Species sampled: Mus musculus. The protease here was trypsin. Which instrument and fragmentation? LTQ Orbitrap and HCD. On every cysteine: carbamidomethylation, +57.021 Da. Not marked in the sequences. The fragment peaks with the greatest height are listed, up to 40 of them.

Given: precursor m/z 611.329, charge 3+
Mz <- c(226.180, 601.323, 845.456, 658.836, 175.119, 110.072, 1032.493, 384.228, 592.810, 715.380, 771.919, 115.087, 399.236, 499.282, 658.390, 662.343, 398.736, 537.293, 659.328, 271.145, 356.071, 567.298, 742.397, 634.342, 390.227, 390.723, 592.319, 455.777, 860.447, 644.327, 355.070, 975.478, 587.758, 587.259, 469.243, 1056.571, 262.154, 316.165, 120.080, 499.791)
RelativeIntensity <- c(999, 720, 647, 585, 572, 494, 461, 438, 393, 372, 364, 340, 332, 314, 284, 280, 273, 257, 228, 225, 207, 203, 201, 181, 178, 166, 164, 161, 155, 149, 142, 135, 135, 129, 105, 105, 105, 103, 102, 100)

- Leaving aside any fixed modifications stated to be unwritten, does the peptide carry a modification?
  Yes, report dimethylation on the N-terminus.

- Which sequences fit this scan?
  [Dimethyl]-NFILDQTNVSAAAQRR
Reliability: probable, 90%
Close rivals: n/a

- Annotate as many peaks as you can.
  115.087 a(1), 120.080 immonium F, 175.119 y(1), 262.154 a(2), 537.293 y(10)++, 592.319 y(11)-H2O++, 592.810 y(11)-NH3++, 601.323 y(11)++, 658.836 y(12)++, 715.380 y(13)++, 742.397 y(7)-NH3, 771.919 y(14)++, 845.456 y(15)++, 860.447 b(7)

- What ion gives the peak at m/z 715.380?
  Assignment for m/z 715.380: y(13)++, i.e. the last 13 residues (LDQTNVSAAAQRR), charge 2+.